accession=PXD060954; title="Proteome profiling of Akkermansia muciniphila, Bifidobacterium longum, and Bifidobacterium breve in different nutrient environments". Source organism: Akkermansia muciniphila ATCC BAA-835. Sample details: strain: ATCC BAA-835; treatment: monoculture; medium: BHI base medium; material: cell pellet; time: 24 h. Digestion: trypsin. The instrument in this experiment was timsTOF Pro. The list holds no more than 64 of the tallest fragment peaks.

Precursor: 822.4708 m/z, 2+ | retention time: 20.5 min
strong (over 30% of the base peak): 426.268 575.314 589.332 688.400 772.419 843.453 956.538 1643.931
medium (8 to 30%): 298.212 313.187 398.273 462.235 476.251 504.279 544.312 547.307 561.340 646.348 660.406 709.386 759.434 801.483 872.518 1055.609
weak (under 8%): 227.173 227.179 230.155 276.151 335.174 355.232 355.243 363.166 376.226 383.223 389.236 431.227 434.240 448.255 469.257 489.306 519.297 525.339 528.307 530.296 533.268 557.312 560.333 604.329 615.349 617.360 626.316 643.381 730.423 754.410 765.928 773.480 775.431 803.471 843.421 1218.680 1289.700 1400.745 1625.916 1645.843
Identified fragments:
772.419  y8+
843.453  y9+
1643.931  prec+
688.400  b7+
956.538  y10+
589.332  b6+
426.268  b5+
801.483  b8+
1055.609  y11+
872.518  b9+
561.340  a6+
660.406  a7+
398.273  a5+
709.386  y15++
313.187  internal-LAGA
547.307  y5+
298.212  b3+
276.151  y2+
227.173  b2+
1218.680  y12+
363.166  internal-AGAY
754.410  y8-H2O+
604.329  y6+
765.928  y16++
389.236  y3+
355.232  b4+
528.307  y11++
1400.745  y15-NH3+
1289.700  y13+
519.297  y11-H2O++
Matches:
  ILAGAYVLAPAGASLEK: 99%
Chemical formula: C76H126N18O22 | Calculated mass: 1642.9294 Da | Taxon: Akkermansia muciniphila | Measured neutral mass: 1642.927 Da